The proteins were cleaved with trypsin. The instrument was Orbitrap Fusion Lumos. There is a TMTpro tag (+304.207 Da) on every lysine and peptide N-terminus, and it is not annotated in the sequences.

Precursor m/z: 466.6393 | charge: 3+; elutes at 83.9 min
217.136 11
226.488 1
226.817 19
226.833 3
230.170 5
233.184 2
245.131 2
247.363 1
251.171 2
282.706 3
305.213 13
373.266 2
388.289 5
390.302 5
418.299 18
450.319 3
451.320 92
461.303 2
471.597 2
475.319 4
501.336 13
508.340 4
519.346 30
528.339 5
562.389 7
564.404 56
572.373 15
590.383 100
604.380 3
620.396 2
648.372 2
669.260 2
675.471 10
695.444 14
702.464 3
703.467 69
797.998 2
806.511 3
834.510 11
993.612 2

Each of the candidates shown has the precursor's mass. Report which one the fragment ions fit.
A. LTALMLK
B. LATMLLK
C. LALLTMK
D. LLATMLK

Answer: A

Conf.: 0.98
Annotated peaks:
451.32  y1
564.40  y2
282.71  y2(2+)
695.44  y3
418.30  b1
519.35  b2
590.38  b3
703.47  b4
834.51  b5
501.34  b2-H2O
572.37  b3-H2O
390.30  a1
562.39  a3
675.47  a4
806.51  a5
217.14  int. LM-CO
245.13  int. LM
305.21  intact tag